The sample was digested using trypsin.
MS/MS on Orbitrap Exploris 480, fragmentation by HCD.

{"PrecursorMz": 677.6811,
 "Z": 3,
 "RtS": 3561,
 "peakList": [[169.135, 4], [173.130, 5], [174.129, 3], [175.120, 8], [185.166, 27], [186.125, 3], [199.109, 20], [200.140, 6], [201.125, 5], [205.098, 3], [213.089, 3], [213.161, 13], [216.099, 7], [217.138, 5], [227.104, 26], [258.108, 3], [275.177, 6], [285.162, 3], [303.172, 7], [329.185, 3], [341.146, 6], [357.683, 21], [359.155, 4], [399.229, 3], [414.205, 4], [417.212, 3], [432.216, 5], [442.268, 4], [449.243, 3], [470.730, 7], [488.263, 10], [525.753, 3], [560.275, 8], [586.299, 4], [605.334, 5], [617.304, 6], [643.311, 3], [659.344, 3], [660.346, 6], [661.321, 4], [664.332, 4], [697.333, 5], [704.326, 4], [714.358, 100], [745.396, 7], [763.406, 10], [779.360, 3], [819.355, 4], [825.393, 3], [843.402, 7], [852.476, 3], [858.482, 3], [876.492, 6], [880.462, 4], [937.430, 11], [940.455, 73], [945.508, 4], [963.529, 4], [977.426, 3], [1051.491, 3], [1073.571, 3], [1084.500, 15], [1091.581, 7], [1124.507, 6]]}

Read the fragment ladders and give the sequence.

The precursor at m/z 677.6811 with charge 3+ has a neutral mass of 2030.021 Da.

y ions: C-terminus first, starting mass water plus a proton (19.018):
y1 175.120: +156.102 = R
y(n) 488.263: +313.143 = unidentified residues
y(n) 617.304: +129.041 = E
y(n) 714.358: +97.054 = P
y(n) 843.402: +129.044 = E
y(n) 940.455: +97.053 = P
Step from the final y ion to the whole peptide (MH+): 1090.57 = unidentified residues

b ions read from the N-terminal end; the starting point is a proton (1.007):
b2 200.140: +199.133 = possibly A + K (order not shown)
b3 329.185: +129.045 = E
b4 442.268: +113.083 = L/I
b5 605.334: +163.066 = Y
b7 763.406: +158.072 = possibly A + S, or G + T (order not shown)
b8 876.492: +113.086 = L/I
b9 963.529: +87.037 = S
b10 1091.581: +128.052 = Q

Together the steps give [199.133]ELY[158.072]LSQPEPE[313.143]R, with each open stretch written as its mass. Read L as L or I.

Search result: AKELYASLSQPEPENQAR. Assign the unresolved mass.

AK weighs 199.132, for the gap of 199.133.
AS weighs 158.069, for the gap of 158.072.
NQA weighs 313.139, for the gap of 313.143.
Whole peptide: calculated 2030.007 Da, measured 2030.021.

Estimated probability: 0.99
Interpreted peaks: 714.358 y6, 940.455 y8, 227.104 int. PE, 357.683 y6^2+, 199.109 int. PE-28, 763.406 b7, 488.263 y4, 175.120 y1, 1091.581 b10, 843.402 y7, 216.099 int. SQ, 470.730 y8^2+, 303.172 b5^2+, 745.396 b7-18, 876.492 b8, 617.304 y5, 200.140 b2, 341.146 int. PEN, 173.130 int. SL-28, 605.334 b5, 697.333 y6-17, 201.125 int. SL, 442.268 b4, 945.508 b9-18, 963.529 b9, 329.185 b3, 1051.491 y9-17, 525.753 y9-18^2+, 858.482 b8-18, 825.393 y7-18, 659.344 b12^2+, 1073.571 b10-18